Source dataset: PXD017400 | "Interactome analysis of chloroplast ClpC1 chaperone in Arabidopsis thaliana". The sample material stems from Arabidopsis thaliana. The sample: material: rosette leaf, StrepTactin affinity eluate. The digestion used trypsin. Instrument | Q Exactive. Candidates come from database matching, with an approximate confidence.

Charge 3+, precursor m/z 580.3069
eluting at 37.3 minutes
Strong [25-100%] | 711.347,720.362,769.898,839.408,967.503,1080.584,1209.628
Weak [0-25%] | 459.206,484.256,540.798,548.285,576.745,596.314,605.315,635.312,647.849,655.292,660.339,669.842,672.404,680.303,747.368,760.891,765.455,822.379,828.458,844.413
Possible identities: {"SLVTEELKQYFRPE": "99%"}
Modified residues: none
Formula: C79H123N19O25
Theoretical neutral mass: 1737.8938 Da
Error: +2.9 ppm
Matched intensity: 85%
Bonds covered: 9 of 13
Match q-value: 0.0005
Neutral mass: 1737.899 Da
Cleavage: one end was not made by the enzyme
Fragment ions:
internal VTEE	459.206
y(7)²⁺	484.256
y(8)²⁺	540.798
y(4)	548.285
b(10)²⁺	596.314
y(9)²⁺	605.315
b(11)²⁺	669.842
y(5)	711.347
y(11)²⁺	720.362
y(12)-H2O²⁺	760.891
y(12)²⁺	769.898
y(6)-NH3	822.379
y(6)	839.408
y(7)	967.503
y(8)	1080.584
y(9)	1209.628